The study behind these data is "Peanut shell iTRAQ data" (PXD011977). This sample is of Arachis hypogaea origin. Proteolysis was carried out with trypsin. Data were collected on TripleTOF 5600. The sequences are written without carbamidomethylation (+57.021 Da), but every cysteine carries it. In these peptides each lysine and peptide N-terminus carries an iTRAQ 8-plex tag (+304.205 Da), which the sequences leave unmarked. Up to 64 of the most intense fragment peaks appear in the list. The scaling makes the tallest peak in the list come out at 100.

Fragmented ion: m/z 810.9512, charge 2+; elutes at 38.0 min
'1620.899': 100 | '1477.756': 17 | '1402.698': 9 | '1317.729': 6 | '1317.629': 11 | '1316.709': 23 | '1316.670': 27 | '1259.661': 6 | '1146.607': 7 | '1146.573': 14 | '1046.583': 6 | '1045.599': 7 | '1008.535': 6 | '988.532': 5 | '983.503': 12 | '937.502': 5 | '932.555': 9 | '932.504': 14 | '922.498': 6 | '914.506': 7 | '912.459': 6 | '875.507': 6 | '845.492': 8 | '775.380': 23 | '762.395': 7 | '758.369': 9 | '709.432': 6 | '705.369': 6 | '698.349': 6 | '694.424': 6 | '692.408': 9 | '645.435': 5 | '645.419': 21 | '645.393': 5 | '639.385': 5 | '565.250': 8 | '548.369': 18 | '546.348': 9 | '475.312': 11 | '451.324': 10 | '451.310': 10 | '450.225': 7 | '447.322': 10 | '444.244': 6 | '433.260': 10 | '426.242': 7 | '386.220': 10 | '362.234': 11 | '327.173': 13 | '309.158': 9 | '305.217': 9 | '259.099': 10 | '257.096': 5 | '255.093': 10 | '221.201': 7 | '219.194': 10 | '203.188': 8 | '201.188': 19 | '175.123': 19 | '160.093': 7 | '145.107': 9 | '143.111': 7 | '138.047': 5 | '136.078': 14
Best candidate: GLYAGYGSFLLR - fairly high
Mods: only the fixed ones; Molecular formula: C70[13C]7H117N18[15N]O19; Error: -6.2 ppm; Share of listed intensity explained: 25%
Identified fragments:
692.408 y6
1146.607 y10
1259.661 y11
362.234 b1
475.312 b2
709.432 b4
447.322 a2
1620.899 parent
136.078 imm(Y)